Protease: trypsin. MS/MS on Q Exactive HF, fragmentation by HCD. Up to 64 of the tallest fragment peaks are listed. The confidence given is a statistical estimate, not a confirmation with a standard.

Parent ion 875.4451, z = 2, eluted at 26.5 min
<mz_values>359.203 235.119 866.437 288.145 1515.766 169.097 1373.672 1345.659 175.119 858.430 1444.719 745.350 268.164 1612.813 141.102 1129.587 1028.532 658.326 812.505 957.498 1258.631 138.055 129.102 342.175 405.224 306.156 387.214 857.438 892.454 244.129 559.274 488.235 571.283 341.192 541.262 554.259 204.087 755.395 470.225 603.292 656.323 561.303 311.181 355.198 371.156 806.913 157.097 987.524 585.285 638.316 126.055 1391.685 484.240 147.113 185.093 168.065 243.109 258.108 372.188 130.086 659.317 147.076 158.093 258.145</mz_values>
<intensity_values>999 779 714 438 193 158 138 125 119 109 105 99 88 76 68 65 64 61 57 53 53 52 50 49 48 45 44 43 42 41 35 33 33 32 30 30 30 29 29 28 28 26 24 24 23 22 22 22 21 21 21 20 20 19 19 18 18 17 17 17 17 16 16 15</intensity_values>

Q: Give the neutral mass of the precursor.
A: With 1.00728 as the proton mass, (m/z − 1.00728) × 2 = 1748.876 Da.

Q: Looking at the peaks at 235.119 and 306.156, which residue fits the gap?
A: A residue mass of 71.037, that of alanine (A), matches the observed gap of 71.037.

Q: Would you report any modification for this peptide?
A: No modification to report.

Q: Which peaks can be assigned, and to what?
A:
175.12 y1
359.20 y3
571.28 y5
745.35 y7
858.43 y8
957.50 y9
1028.53 y10
1129.59 y11
1258.63 y12
1345.66 y13
1444.72 y14
1515.77 y15
1612.81 y16
806.91 y16^2
235.12 b2
306.16 b3
405.22 b4
892.45 b9
1391.69 b14
158.09 y1-NH3
341.19 y3-H2O
342.18 y3-NH3
554.26 y5-NH3
288.15 b3-H2O
387.21 b4-H2O
603.29 b6-H2O
987.52 b10-H2O
1373.67 b14-H2O
866.44 prec-H2O^2
141.10 int. PA-CO
157.10 int. SP-CO
169.10 int. PA
185.09 int. SP
258.15 int. AVS
268.16 int. PAV
355.20 int. PAVS
484.24 int. PAVSE
585.29 int. PAVSET

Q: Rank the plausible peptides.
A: HPAVSETAVISSPDPSR (99%)

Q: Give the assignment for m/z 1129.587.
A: The ion observed at m/z 1129.587 is y11. It represents the last 11 residues (TAVISSPDPSR), charge 1+.

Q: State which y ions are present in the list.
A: y1, y3, y5, y7, y8, y9, y10, y11, y12, y13, y14, y15 and y16.

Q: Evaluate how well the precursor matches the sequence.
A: A theoretical m/z of 875.4419 puts the error at +3.6 ppm.

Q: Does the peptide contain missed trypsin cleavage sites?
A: There are none.